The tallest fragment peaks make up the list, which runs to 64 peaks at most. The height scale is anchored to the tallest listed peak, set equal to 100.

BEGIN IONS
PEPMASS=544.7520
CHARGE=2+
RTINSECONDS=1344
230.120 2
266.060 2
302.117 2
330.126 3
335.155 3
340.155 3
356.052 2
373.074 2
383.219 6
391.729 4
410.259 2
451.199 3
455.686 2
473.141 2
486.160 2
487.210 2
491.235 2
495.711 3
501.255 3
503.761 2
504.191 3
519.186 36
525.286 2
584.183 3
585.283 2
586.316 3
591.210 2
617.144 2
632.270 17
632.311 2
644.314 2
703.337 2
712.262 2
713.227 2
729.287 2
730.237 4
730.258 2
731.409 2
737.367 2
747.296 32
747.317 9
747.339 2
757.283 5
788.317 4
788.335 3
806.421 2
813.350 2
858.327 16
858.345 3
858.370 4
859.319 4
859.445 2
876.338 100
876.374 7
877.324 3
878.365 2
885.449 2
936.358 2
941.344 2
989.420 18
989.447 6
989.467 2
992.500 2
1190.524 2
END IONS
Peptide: VIEDIY(+79.97)EK
Chance of being right: 99%
Formula: C46H74N9O19P | Share of listed intensity explained: 60% | Backbone bonds with an ion: 6 of 7 | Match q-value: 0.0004 | From protein: RNA helicase aquarius (AQR, O60306) | Position in protein: 45-52 | Species: Homo sapiens | Residues the ladder does not order: E7-K8
Annotation:
y3	519.186
y4	632.270
y5	747.296
y6	876.338
y7	989.420
b6	813.350
y5-H2O	729.287
y6-H2O	858.327
y6-NH3	859.319
IY(+79.97)E internal	486.160

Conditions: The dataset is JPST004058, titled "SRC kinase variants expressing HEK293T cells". organism=Homo sapiens. Recorded for this sample: strain: HEK293T; material: cell lysate; extract: TiO2 phosphopeptide enrichment. Cleaved with trypsin.